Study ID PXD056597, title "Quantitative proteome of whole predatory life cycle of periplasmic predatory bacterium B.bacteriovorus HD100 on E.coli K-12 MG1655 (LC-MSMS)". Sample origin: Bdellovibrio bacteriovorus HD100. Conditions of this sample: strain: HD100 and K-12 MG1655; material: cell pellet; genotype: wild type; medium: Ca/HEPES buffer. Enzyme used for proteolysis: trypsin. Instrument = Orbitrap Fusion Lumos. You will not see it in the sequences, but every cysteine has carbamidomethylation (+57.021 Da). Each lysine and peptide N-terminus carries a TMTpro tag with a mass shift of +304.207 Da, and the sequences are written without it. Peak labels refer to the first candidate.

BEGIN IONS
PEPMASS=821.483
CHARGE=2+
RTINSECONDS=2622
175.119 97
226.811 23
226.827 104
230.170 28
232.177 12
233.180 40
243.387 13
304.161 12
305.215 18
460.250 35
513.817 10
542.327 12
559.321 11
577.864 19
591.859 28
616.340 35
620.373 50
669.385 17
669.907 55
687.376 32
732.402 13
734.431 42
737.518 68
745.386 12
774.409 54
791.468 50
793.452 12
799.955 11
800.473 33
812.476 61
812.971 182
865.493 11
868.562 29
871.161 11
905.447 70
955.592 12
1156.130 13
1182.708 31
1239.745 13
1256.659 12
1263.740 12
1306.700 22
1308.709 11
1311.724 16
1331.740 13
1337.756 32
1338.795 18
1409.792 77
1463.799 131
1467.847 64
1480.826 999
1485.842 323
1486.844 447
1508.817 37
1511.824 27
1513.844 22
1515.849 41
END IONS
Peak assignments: y1 +R (175.119); y2 +E (304.161); y4 +GV (460.250); y5 +V (559.321); y6 +G (616.340); y7 +A (687.376); y8 +S (774.409); y9 +M (905.447); b1 +K (737.518); b2 +M (868.562); b3 +S (955.592); b5(2+) +AG (542.327); b6 +V (1182.708); b6(2+) (591.859); b7 +G (1239.745); b7(2+) (620.373); b8 +V (1338.795); b8(2+) (669.907); b9 +E (1467.847); b9(2+) (734.431); p-H2O(2+) (812.476); p-NH3(2+) (812.971); tag ion (305.215)
Best candidate: KMSAGVGVER
How sure: secure, 99%
Mods: only the fixed ones
Elemental formula: C58[13C]14H126N16[15N]4O20S
Intensity explained: 28%
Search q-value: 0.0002